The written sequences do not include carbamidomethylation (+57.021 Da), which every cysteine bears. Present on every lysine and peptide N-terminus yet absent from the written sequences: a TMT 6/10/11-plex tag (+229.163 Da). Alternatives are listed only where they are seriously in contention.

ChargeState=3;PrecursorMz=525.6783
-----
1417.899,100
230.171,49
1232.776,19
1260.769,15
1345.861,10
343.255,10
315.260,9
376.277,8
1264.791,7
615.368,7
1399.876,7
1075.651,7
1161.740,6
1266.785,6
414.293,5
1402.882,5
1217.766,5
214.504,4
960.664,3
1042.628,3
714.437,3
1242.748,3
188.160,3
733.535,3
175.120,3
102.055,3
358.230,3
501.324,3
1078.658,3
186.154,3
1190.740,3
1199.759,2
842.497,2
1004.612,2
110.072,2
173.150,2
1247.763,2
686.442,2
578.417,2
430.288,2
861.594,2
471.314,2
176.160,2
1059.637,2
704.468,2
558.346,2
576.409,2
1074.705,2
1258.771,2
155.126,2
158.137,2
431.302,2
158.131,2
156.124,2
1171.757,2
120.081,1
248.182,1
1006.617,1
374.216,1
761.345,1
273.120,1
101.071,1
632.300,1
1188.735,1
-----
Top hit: IASNVQKK [99%]
Modifications: only the fixed ones; Mass error: +0.4 ppm; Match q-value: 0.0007; Organism: Homo sapiens; Precursor neutral mass: 1574.013 Da; Residues whose order the peaks leave open: none
Fragment ions:
376.277 y1
733.535 y2
861.594 y3
431.302 y3(2+)
960.664 y4
1074.705 y5
1161.740 y6
1232.776 y7
343.255 b1
414.293 b2
501.324 b3
615.368 b4
714.437 b5
842.497 b6
1199.759 b7
315.260 a1
686.442 a5
1171.757 a7
273.120 int. ASN
101.071 imm Q
230.171 intact tag

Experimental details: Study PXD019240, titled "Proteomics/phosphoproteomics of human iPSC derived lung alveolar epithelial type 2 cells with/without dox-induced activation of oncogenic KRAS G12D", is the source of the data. The sample derives from Homo sapiens. Conditions of this sample: strain: iPSC line with NKX2-1 GFP and SFTPC tdTomato reporters; material: iPSC-derived alveolar epithelial type 2 cells; genotype: doxycycline-inducible KRAS G12D in AAVS1; extract: whole proteome; tmt mix: doxycycline vs vehicle. Peptides were produced with trypsin as the protease. The data come from Q Exactive HF-X. The software merged each recognised isotope cluster into one peak at charge 1.